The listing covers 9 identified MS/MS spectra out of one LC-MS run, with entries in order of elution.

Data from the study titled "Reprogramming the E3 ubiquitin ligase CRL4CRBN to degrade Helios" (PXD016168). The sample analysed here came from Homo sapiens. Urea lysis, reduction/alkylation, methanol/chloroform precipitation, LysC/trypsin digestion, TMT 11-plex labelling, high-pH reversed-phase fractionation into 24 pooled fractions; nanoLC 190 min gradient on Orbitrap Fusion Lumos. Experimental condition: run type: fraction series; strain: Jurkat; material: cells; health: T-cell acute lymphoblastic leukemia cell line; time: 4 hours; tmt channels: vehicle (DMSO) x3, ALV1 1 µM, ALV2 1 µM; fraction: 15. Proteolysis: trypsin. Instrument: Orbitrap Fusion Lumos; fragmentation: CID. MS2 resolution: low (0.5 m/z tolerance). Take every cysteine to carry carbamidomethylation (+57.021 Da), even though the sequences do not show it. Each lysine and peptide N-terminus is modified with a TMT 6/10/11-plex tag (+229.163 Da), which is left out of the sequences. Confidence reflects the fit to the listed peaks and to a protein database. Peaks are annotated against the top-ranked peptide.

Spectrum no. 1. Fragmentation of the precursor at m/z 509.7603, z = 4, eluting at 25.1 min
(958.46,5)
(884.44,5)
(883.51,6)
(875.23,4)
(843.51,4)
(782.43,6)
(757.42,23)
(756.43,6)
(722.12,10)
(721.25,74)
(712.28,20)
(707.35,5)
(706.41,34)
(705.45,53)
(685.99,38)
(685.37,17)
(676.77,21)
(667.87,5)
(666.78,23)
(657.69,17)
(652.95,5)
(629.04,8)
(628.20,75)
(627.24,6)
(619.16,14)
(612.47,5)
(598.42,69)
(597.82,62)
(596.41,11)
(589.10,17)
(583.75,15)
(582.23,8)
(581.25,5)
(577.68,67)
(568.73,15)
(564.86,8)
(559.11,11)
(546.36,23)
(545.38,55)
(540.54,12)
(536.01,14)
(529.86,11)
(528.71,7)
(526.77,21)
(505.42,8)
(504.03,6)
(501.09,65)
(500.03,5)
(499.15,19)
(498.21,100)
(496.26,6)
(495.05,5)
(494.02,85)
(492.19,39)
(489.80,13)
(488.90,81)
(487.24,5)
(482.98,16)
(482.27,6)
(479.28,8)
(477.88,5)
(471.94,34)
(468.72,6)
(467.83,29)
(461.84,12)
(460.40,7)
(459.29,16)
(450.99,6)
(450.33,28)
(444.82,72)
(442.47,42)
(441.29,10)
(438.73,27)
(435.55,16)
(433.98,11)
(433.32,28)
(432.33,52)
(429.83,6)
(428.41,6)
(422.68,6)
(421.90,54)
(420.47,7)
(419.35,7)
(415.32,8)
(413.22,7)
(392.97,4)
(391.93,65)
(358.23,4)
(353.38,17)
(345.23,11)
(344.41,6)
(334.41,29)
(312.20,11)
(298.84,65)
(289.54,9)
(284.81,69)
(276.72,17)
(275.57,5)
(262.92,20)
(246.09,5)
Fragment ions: b(3) 2+ = 298.84; b(4) 2+ = 334.41; y(3) = 345.23; b(1) = 358.23; b(5) 2+ = 391.93; y(4)-NH3 = 415.32; y(7) 2+ = 421.90; y(4) = 432.33; b(2)-H2O = 441.29; b(6) 2+ = 442.47; b(10) 3+ = 444.82; b(2) = 459.29; y(8) 2+ = 479.28; b(11) 3+ = 498.21; b(8) 2+ = 540.54; y(5) = 545.38; y(5) isotope = 546.36; y(10) 2+ = 577.68; b(3) = 596.41; b(9) 2+ = 597.82; y(11) 2+ = 628.20; b(10) 2+ = 666.78; y(12) 2+ = 685.37; y(6) = 705.45; y(13) 2+ = 721.25; b(5) = 782.43; b(6) = 883.51
What it could be:
* QTHADTPVDHCLSGIR - almost certain, 99%

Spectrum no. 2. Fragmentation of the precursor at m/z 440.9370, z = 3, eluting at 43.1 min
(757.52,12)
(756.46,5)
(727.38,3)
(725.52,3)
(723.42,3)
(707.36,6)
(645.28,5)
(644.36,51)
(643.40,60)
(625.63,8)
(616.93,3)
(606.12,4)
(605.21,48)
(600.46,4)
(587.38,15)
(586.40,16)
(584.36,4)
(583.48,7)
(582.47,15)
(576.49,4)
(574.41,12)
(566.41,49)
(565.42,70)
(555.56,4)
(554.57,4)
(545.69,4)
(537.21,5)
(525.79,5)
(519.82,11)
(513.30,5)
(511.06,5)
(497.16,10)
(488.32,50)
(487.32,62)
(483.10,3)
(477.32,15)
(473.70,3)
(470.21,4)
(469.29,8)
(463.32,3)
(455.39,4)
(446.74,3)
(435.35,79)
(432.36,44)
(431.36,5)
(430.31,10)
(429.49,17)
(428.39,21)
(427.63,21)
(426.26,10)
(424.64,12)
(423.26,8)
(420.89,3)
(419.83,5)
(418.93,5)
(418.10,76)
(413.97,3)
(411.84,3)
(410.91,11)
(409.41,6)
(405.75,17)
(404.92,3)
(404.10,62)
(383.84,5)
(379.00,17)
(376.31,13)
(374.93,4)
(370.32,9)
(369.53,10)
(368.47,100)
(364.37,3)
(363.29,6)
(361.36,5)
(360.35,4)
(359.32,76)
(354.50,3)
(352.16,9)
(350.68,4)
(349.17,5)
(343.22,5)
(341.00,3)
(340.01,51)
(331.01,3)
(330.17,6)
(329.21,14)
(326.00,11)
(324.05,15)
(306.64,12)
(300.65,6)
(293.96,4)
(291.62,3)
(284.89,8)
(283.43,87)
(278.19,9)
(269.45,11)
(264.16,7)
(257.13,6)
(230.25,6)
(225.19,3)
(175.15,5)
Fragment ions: y(1) = 175.15; b(3) 2+ = 283.43; y(3) = 329.21; b(4) 2+ = 340.01; b(5)-H2O 2+ = 359.32; b(5) 2+ = 368.47; y(8) 2+ = 379.00; b(6) 2+ = 418.10; b(2) = 428.39; y(4) = 430.31; parent-H2O 3+ = 435.35; y(5) = 487.32; y(10) 2+ or b(8) 2+ = 497.16; b(3) = 565.42; y(6) = 586.40; y(7) = 643.40; y(8) = 756.46
What it could be:
* VVHLGVGTPGR - almost certain, 99%

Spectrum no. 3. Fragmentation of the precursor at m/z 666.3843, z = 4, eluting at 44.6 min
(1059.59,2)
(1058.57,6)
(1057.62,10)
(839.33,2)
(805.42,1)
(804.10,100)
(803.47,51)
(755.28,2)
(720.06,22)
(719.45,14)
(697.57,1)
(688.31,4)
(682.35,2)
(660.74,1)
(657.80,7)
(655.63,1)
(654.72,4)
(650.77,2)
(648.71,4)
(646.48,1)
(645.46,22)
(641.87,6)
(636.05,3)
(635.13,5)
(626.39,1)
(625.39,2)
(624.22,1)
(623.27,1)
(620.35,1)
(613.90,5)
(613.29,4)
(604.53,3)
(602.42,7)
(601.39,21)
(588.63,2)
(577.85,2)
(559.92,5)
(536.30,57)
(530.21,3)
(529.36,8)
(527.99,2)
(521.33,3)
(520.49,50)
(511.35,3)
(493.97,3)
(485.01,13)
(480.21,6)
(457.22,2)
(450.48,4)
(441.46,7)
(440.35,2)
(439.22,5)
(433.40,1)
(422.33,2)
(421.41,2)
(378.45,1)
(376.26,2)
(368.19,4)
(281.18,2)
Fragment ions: b(11)-H2O 2+ = 520.49; b(11) 2+ = 529.36; y(12) 3+ = 536.30; b(5) = 601.39; b(5) isotope = 602.42; b(13) 2+ = 613.29; y(10) 2+ = 719.45; y(12) 2+ = 803.47; b(11) = 1057.62; b(11) isotope = 1058.57
What it could be:
* GATAAPGSGSAPAPAPKPEAAAK - highly likely, 90%

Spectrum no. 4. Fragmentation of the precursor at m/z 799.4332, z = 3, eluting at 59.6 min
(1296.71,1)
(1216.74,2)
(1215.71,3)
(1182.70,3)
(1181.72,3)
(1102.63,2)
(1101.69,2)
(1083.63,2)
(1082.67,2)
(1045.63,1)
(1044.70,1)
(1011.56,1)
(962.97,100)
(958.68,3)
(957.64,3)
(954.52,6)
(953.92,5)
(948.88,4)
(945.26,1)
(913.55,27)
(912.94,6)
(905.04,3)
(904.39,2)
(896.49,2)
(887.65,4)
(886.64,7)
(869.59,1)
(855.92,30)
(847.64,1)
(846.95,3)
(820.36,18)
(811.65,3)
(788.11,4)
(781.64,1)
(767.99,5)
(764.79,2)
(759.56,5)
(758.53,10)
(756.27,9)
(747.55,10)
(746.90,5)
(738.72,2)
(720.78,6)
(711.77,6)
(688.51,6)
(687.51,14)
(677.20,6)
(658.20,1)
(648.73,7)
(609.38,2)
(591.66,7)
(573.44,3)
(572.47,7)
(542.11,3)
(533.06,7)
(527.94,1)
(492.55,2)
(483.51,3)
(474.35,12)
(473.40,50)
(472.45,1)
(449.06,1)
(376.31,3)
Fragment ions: y(1) = 376.31; y(2) = 473.40; y(2) isotope = 474.35; y(3) = 572.47; y(3) isotope = 573.44; b(3) = 609.38; y(4) = 687.51; y(4) isotope = 688.51; b(13)-H2O 2+ = 746.90; b(13) 2+ = 756.27; y(5) = 758.53; y(5) isotope = 759.56; b(14) 2+ = 820.36; b(15) 2+ = 855.92; y(6) = 886.64; y(6) isotope = 887.65; b(6) = 896.49; b(16) 2+ = 912.94; y(7) = 957.64; y(17) 2+ or b(17) 2+ = 962.97; b(8) = 1082.67; y(9) = 1101.69; b(9) = 1181.72; y(10) = 1215.71; y(10) isotope = 1216.74
What it could be:
* ELHTADSVVNGSAQADVPK - almost certain, 99%

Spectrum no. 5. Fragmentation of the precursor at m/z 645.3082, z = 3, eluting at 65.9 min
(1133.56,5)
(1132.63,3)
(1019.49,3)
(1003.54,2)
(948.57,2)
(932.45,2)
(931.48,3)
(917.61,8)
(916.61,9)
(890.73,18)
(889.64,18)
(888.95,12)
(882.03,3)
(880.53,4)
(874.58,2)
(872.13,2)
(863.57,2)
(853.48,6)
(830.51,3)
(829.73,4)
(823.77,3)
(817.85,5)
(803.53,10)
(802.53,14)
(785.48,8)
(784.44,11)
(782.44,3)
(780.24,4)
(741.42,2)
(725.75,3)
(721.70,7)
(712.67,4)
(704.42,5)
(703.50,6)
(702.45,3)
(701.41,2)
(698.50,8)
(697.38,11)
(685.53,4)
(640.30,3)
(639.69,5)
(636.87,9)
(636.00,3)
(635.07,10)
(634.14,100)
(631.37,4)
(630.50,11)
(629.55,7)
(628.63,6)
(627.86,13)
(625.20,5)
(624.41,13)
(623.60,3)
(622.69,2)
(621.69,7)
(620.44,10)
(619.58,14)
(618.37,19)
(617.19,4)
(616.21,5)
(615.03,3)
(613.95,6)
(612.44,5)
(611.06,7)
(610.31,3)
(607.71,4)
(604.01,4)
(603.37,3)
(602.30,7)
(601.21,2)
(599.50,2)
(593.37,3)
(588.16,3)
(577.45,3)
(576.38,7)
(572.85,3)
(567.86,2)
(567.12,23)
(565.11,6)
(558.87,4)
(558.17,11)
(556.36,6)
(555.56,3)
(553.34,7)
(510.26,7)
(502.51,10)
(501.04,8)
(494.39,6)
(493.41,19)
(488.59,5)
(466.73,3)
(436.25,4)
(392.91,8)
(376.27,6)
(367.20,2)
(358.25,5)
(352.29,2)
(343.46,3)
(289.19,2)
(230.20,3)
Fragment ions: y(2) = 289.19; b(1) = 358.25; y(7) 2+ = 392.91; y(3) = 436.25; y(4) or b(7)-H2O 2+ = 493.41; b(7) 2+ = 502.51; y(10) 2+ or b(8)-H2O 2+ = 567.12; y(5) = 640.30; y(6) = 697.38; b(4) = 703.50; y(7) = 784.44; b(5) = 802.53; b(6) = 916.61; y(8) = 931.48; y(8) isotope = 932.45; b(7) = 1003.54
What it could be:
* QPFTVNSM[+15.9949]SGFGM[+15.9949]NR - almost certain, 99%

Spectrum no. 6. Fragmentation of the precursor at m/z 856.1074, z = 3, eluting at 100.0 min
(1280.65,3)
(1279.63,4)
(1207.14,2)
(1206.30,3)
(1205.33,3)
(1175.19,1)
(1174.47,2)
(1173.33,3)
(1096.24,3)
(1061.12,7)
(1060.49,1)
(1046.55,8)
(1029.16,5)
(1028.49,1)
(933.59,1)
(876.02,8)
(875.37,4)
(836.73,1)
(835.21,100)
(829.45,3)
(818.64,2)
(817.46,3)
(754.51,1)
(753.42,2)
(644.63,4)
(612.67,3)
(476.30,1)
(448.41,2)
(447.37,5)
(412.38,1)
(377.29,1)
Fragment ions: b(1) = 377.29; y(2) = 447.37; b(2) = 476.30; b(7) 2+ = 644.63; b(5) = 817.46; y(10) 2+ = 875.37; y(8) = 1279.63; y(8) isotope = 1280.65
What it could be:
* M[+15.9949]VPEDIKPCCNWDAK - highly likely, 90%

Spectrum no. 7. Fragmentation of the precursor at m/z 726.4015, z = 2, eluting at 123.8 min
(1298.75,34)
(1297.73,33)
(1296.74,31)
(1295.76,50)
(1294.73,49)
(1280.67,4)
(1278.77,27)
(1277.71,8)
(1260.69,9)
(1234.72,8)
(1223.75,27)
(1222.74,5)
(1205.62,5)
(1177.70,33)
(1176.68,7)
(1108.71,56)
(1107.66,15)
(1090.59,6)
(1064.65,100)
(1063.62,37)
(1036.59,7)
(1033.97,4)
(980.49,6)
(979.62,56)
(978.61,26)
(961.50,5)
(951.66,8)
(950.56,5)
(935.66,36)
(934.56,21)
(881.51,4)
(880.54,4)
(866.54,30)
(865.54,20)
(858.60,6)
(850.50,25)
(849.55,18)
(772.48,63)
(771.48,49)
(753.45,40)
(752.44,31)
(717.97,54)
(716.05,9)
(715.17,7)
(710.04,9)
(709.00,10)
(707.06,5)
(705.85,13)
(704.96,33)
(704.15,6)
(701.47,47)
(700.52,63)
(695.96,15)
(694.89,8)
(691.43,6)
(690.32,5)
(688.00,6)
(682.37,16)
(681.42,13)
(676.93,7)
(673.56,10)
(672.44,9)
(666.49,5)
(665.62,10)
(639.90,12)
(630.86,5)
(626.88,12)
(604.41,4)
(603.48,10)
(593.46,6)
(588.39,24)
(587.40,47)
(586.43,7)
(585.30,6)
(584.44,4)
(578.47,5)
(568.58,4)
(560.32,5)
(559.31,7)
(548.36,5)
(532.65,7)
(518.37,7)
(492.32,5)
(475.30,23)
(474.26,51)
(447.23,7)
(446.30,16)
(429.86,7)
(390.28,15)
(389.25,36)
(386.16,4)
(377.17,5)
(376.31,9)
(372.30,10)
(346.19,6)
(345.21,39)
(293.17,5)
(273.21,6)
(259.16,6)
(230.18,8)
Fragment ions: y(2)-NH3 = 259.16; b(1) = 345.21; y(3)-NH3 = 372.30; y(3) = 389.25; a(2) = 446.30; b(2) = 474.26; y(4) = 518.37; a(3) = 559.31; b(3) = 587.40; b(3) isotope = 588.39; a(4) = 672.44; y(5) = 681.42; b(4)-H2O = 682.37; b(4) = 700.52; y(6) = 752.44; b(5)-H2O = 753.45; b(5) = 771.48; y(7) = 865.54; b(6) = 934.56; y(8)-NH3 = 961.50; y(8) = 978.61; b(7) = 1063.62; y(9)-NH3 = 1090.59; y(9) = 1107.66; b(8) = 1176.68; b(9) = 1277.71
What it could be:
* DELIAYELTR - almost certain, 99%

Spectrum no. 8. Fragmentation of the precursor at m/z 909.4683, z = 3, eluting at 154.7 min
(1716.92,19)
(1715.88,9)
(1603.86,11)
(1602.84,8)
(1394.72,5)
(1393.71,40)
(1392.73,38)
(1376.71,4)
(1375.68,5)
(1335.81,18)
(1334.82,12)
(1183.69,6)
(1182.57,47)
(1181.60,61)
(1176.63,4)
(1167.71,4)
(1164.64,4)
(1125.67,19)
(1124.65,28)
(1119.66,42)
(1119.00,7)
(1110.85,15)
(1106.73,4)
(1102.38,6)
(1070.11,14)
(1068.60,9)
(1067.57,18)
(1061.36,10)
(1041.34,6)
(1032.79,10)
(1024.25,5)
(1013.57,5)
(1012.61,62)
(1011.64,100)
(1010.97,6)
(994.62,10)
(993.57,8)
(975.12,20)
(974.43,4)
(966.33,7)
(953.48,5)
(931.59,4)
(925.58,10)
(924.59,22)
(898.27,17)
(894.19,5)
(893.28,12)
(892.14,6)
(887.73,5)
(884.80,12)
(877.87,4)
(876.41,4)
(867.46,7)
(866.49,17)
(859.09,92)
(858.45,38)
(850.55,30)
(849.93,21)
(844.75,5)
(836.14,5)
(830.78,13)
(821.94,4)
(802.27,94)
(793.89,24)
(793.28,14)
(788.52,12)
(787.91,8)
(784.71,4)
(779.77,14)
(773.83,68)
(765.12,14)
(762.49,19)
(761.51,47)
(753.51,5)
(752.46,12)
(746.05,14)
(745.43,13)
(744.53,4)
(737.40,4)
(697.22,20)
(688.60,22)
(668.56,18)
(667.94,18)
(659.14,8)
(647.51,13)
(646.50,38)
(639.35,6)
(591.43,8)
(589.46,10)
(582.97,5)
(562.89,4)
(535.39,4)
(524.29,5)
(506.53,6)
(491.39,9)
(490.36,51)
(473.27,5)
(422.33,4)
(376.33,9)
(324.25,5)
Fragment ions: y(1) = 376.33; y(2)-NH3 = 473.27; y(2) = 490.36; y(2) isotope = 491.39; b(2) = 524.29; y(8) 2+ = 562.89; y(3) = 589.46; b(8) 2+ = 591.43; b(3) = 639.35; y(4) = 646.50; y(4) isotope = 647.51; y(10)-H2O 2+ = 659.14; y(10) 2+ = 667.94; b(10) 2+ = 697.22; y(5)-NH3 = 744.53; b(11) 2+ = 745.43; b(4) = 752.46; b(4) isotope = 753.51; y(5) = 761.51; y(5) isotope = 762.49; y(12) 2+ = 773.83; b(12) 2+ = 802.27; y(13) 2+ = 830.78; b(13) 2+ = 858.45; b(5) = 866.49; b(5) isotope = 867.46; y(14) 2+ = 887.73; y(6) = 924.59; b(6) = 953.48; y(7)-H2O = 993.57; y(7)-NH3 = 994.62; y(7) = 1011.64; y(7) isotope = 1012.61; b(7) = 1067.57; b(7) isotope = 1068.60; y(18) 2+ = 1102.38; y(8)-H2O = 1106.73; y(8) = 1124.65; y(8) isotope = 1125.67; b(8)-NH3 = 1164.64; b(8) = 1181.60; b(8) isotope = 1182.57; y(10) = 1334.82; b(10)-NH3 = 1375.68; b(10)-NH3 isotope = 1376.71; b(10) = 1392.73; b(10) isotope = 1393.71; b(12) = 1602.84; b(12) isotope = 1603.86; b(13) = 1715.88
What it could be:
* MYDLNSNNPNPIISYDGVNK - almost certain, 99%

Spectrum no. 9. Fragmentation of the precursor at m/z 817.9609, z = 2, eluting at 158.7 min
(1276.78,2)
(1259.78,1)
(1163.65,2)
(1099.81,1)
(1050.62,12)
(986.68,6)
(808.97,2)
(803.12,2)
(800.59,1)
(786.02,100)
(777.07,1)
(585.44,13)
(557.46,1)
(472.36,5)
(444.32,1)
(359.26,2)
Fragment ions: b(1) = 359.26; a(2) = 444.32; b(2) = 472.36; a(3) = 557.46; b(3) = 585.44; y(10) = 1050.62; y(12)-NH3 = 1259.78; y(12) = 1276.78
What it could be:
* ELLPGSVM[+15.9949]LGFAR - highly likely, 90%